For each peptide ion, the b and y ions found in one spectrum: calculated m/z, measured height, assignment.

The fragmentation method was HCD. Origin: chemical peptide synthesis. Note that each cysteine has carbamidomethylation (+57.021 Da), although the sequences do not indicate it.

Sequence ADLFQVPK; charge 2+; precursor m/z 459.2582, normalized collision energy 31
147.113	11	y1
187.071	20	b2
244.166	100	y2
300.155	12	b3
309.684	3	y5++
343.234	20	y3
471.293	16	y4
618.361	41	y5
731.445	24	y6
846.472	7	y7

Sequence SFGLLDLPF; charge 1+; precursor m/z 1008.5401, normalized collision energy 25
263.139	45	y2
292.129	13	b3
376.223	15	y3
405.213	23	b4
518.297	33	b5
633.324	100	b6
746.408	90	b7
843.461	13	b8

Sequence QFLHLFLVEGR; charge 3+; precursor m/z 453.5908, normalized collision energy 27
175.119	6	y1
230.629	10	y4++
232.140	37	y2
276.134	2	b2
287.171	3	y5++
320.184	3	b5++
360.706	2	y6++
361.183	86	y3
389.218	1	b3
393.719	3	b6++
460.251	100	y4
485.777	14	y8++
526.277	8	b4
542.319	7	y9++
573.336	66	y5
615.853	6	y10++
639.361	6	b5
720.404	39	y6
786.430	5	b6
833.488	12	y7
899.514	3	b7
970.547	1	y8

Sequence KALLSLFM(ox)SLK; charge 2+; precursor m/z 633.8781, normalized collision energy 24
147.113	33	y1
200.139	21	b2
260.197	10	y2
313.223	25	b3
347.229	9	y3
426.307	56	b4
494.264	10	y4
504.283	8	b9++
513.340	12	b5
626.424	16	b6
641.333	26	y5
754.417	10	y6
841.449	100	y7
954.533	55	y8
1007.559	14	b9
1067.617	40	y9
1120.643	23	b10
1138.654	58	y10

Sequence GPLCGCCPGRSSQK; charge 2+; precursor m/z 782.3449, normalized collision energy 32
147.113	11	y1
155.081	60	b2
268.166	35	b3
362.203	6	y3
428.196	20	b4
449.235	15	y4
485.218	6	b5
605.337	4	y5
645.248	13	b6
648.766	100	y11++
705.308	13	y12++
709.292	19	b13++
753.834	34	y13++
759.411	92	y7
805.279	15	b7
919.441	44	y8
1079.472	30	y9
1115.454	16	b10
1136.494	95	y10
1202.486	5	b11
1289.518	6	b12
1296.524	71	y11
1409.608	18	y12

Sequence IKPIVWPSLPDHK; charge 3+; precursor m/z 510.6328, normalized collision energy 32
147.113	15	y1
242.186	24	b2
248.629	9	y4++
284.172	48	y2
305.171	2	y5++
339.239	2	b3
369.239	4	b6++
397.214	29	y7++
399.199	3	y3
417.765	2	b7++
461.281	2	b8++
490.253	6	y8++
496.251	74	y4
539.788	1	y9++
551.392	9	b5
609.336	14	y5
644.856	26	y11++
696.367	29	y6
708.904	2	y12++
737.471	12	b6
793.420	100	y7
921.556	6	b8
979.500	26	y8
1078.568	18	y9
1191.652	2	y10

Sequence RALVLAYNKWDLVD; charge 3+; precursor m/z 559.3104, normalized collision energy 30
134.045	30	y1
233.113	20	y2
312.713	3	b6++
341.230	8	b3
440.298	39	b4
515.314	7	b9++
553.382	49	b5
608.353	8	b10++
624.419	54	b6
665.867	100	b11++
722.409	51	b12++
771.943	6	b13++
775.398	4	y6
787.482	24	b7
889.441	6	y7
901.525	21	b8
1029.620	5	b9
1052.505	3	y8
1330.727	2	b11

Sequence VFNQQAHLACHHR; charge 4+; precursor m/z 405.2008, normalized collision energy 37
156.593	2	y2++
175.119	67	y1
225.122	7	y3++
247.144	2	b2
305.137	7	y4++
310.821	7	y7+++
312.178	48	y2
340.656	10	y5++
397.198	13	y6++
449.237	32	y3
465.727	31	y7++
501.246	14	y8++
609.267	43	y4
680.305	100	y5
686.326	2	y11++
793.389	81	y6
930.448	29	y7
1001.485	15	y8
1129.543	3	y9

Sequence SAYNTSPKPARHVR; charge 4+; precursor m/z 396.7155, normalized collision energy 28
159.076	25	b2
175.119	7	y1
320.867	4	y8+++
349.877	4	y9+++
368.222	13	y6++
383.560	8	y10+++
411.246	2	y3
421.574	21	y11+++
432.270	3	y7++
470.581	16	b13+++
475.928	60	y12+++
480.796	74	y8++
499.608	9	y13+++
524.312	50	y9++
574.836	100	y10++
631.857	82	y11++
713.389	2	y12++
735.437	2	y6

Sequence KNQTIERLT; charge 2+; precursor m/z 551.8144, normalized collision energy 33
120.066	15	y1
233.150	3	y2
243.145	22	b2
371.204	12	b3
389.251	22	y3
435.743	28	b7++
472.251	3	b4
487.767	2	y8++
492.285	22	b8++
518.293	32	y4
585.336	3	b5
631.377	33	y5
732.425	57	y6
860.484	60	y7
870.479	3	b7
974.527	100	y8

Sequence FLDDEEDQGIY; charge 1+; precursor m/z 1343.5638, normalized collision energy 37
182.081	18	y1
261.160	100	b2
295.165	5	y2
376.187	75	b3
491.214	59	b4
620.256	14	b5
749.299	8	b6
864.326	5	b7
1049.406	3	b9

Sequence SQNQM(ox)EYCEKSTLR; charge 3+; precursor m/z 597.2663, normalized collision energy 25
175.119	1	y1
216.098	29	b2
330.141	3	b3
447.229	5	y7++
458.199	2	b4
476.283	3	y4
528.761	7	y8++
593.282	8	y9++
666.800	18	y10++
730.829	13	y11++
787.851	100	y12++
893.451	1	y7

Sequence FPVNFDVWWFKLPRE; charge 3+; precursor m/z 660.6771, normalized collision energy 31
245.128	62	b2
304.162	3	y2
321.700	14	y5++
344.197	14	b3
395.235	20	y6++
401.214	77	y3
458.240	14	b4
488.274	26	y7++
514.298	77	y4
581.314	22	y8++
605.308	3	b5
630.848	25	y9++
642.393	71	y5
688.362	18	y10++
720.335	11	b6
761.896	26	y11++
789.462	71	y6
818.917	100	y12++
819.404	100	b7
868.451	60	y13++
916.978	20	y14++
975.541	34	y7
1005.483	9	b8
1161.620	17	y8
1191.562	3	b9
1260.689	5	y9
1375.716	3	y10

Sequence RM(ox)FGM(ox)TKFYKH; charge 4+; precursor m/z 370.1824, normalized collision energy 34
152.576	2	b2++
156.077	100	y1
224.121	1	y3++
254.620	1	b4++
284.172	8	y2
297.655	3	y4++
304.144	36	b2
361.703	4	y5++
412.227	4	y6++
447.235	7	y3
451.212	6	b3
485.744	1	y7++
508.234	5	b4
514.255	2	y8++
594.303	9	y4
722.398	2	y5
823.446	2	y6